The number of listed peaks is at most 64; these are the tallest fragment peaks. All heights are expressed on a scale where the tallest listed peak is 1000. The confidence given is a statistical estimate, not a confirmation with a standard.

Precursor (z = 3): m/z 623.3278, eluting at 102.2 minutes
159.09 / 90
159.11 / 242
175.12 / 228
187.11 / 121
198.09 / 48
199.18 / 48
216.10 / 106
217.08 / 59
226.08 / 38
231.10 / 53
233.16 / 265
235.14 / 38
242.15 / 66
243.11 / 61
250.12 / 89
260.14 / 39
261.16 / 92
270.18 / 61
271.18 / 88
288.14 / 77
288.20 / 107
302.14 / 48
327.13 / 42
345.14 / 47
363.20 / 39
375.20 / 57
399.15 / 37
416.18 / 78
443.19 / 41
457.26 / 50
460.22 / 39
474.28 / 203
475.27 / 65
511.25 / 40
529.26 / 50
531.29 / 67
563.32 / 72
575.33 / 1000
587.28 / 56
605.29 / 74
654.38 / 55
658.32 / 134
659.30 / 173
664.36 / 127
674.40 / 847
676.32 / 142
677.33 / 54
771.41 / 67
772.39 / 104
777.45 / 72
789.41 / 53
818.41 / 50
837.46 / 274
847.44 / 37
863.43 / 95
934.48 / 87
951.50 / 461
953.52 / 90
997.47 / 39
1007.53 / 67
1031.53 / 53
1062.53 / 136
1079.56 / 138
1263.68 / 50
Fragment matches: [(175.12, "y1"), (288.20, "y2"), (474.28, "y3"), (575.33, "y4"), (674.40, "y5"), (837.46, "y6"), (951.50, "y7"), (1079.56, "y8"), (1263.68, "y10"), (261.16, "b2"), (375.20, "b3"), (605.29, "b5"), (789.41, "b7"), (271.18, "y2-NH3"), (457.26, "y3-NH3"), (934.48, "y7-NH3"), (1062.53, "y8-NH3"), (587.28, "b5-H2O"), (658.32, "b6-H2O"), (659.30, "b6-NH3"), (772.39, "b7-NH3"), (233.16, "a2"), (198.09, "int. NT-H2O"), (216.10, "int. NT"), (231.10, "int. TE"), (242.15, "int. LQ"), (243.11, "int. QN"), (260.14, "int. TW-CO"), (288.14, "int. TW"), (302.14, "int. TEA"), (327.13, "int. NTE-H2O"), (345.14, "int. NTE"), (416.18, "int. NTEA"), (159.09, "imm W")]
Potential peptides:
* FLNTEALQNYVTWLR | confident, 99%
Molecular formula: C87H130N22O24 | Monoisotopic mass: 1866.9628 Da | Precursor mass error: -0.7 ppm | Backbone bonds with an ion: 11 of 14

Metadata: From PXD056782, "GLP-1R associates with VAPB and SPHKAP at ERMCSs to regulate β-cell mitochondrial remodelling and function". Sample from Rattus norvegicus. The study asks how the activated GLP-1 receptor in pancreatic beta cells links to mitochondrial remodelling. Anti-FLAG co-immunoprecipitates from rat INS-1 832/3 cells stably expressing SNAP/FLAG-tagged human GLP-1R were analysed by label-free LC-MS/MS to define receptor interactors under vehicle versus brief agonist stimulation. Conditions of this sample: material: beta cell line (insulinoma cells); extract: anti-FLAG co-immunoprecipitate, on-bead tryptic digest. Cleaved with trypsin. Fragment spectra were generated by HCD and measured on Q Exactive.